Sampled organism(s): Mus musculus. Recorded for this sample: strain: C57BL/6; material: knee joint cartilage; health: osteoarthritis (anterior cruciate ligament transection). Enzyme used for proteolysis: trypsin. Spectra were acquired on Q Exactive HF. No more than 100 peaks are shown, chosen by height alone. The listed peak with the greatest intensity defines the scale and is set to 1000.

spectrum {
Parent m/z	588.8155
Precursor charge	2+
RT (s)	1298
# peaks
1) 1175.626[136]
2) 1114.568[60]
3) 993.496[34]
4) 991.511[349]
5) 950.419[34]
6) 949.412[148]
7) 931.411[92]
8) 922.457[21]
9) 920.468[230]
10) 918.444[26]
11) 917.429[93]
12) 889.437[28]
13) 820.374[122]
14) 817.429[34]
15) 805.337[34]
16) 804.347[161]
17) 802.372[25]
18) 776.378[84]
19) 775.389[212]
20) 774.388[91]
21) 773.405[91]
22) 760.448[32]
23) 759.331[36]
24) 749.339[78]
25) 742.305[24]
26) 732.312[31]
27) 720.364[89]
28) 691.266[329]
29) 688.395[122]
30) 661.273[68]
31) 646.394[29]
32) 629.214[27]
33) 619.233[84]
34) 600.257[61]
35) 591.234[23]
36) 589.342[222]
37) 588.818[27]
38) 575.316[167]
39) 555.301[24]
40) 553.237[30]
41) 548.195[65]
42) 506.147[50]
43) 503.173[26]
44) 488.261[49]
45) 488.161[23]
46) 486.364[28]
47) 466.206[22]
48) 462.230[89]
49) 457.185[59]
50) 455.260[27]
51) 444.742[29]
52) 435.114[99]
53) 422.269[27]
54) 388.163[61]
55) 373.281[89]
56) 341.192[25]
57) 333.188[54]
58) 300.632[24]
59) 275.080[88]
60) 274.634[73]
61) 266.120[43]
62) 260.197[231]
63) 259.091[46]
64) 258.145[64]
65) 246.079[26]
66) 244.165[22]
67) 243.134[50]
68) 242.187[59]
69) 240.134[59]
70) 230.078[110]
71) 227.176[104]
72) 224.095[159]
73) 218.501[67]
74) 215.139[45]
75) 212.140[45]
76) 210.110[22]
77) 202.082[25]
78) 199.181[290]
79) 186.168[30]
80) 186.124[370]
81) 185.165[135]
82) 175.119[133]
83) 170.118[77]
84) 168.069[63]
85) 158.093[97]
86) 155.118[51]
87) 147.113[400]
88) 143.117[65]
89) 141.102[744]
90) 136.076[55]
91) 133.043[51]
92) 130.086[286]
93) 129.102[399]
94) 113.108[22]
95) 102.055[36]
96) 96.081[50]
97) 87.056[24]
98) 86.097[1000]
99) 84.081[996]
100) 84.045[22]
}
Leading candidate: [+57.0215]-KAC[+57.0215]NC[+57.0215]LLLK
Conf.: 75%
Not ruled out: K[+57.0215]AC[+57.0215]NC[+57.0215]LLLK (confidence 15%)
Too few site-determining ions to place the modification firmly.
Peak labels (best match): 147.113 y1 | 260.197 y2 | 373.281 y3 | 486.364 y4 | 646.394 y5 | 760.448 y6 | 920.468 y7 | 991.511 y8 | 186.124 b1 | 266.120 b4++ | 691.266 b5 | 804.347 b6 | 917.429 b7 | 129.102 y1-H2O | 130.086 y1-NH3 | 242.187 y2-H2O | 240.134 b2-NH3 | 889.437 a7 | 588.818 precursor++ | 388.163 internal-NC[+57.0215]L | 435.114 internal-C[+57.0215]NC[+57.0215] | 506.147 internal-AC[+57.0215]NC[+57.0215] | 548.195 internal-C[+57.0215]NC[+57.0215]L | 84.081 imm. K-NH3 | 86.097 imm. L/I | 87.056 imm. N | 133.043 imm. C(cam)